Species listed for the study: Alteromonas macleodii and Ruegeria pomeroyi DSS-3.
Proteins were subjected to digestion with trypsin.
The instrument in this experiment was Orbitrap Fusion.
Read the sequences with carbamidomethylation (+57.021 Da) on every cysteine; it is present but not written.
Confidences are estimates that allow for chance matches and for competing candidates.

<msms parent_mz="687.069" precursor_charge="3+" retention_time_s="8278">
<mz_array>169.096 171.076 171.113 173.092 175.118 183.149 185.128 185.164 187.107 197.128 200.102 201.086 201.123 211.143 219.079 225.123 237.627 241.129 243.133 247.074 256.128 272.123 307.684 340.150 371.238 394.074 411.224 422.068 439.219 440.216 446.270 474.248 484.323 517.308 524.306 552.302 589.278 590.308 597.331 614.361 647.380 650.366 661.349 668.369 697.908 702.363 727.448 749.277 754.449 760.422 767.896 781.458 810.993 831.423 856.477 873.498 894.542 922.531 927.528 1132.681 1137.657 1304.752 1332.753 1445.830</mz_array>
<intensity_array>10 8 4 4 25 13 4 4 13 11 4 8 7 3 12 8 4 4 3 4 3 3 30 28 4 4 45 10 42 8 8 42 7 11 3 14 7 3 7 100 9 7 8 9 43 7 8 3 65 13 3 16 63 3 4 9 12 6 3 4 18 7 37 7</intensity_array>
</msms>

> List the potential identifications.
[Gln->pyro-Glu]-QLDVLLTRPIAEIPASLAR - 99%

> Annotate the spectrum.
y1 (175.118), y4 (446.270), y5 (517.308), y6 (614.361), y6²⁺ (307.684), y7 (727.448), y8 (856.477), y9 (927.528), y11 (1137.657), y12²⁺ (647.380), y13²⁺ (697.908), y14²⁺ (754.449), y15²⁺ (810.993), b2 (225.123), b3 (340.150), b4 (439.219), b5 (552.302), b8 (922.531), b10 (1132.681), b12 (1332.753), b13 (1445.830), y6-NH3 (597.331), a2 (197.128), a4 (411.224), a5 (524.306), a8 (894.542), a12 (1304.752), internal PA (169.096), internal AE-CO (173.092), internal PI-CO (183.149), internal IA (185.128), internal AE (201.086), internal SL (201.123), internal PI (211.143), internal EI (243.133), internal PAS (256.128), internal LTR (371.238), internal LLTR (484.323)

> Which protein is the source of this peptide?
ABC transporter, ATP-binding protein (SPO3642, Q5LMC2, Ruegeria pomeroyi), residues 229 to 247.

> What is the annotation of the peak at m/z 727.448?
Ion: y7. m/z: 727.448. Corresponds to the last 7 residues (IPASLAR), charge 1+.

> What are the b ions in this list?
b2, b3, b4, b5, b8, b10, b12 and b13.

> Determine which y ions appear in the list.
y1, y4, y5, y6, y7, y8, y9, y11, y12, y13, y14 and y15.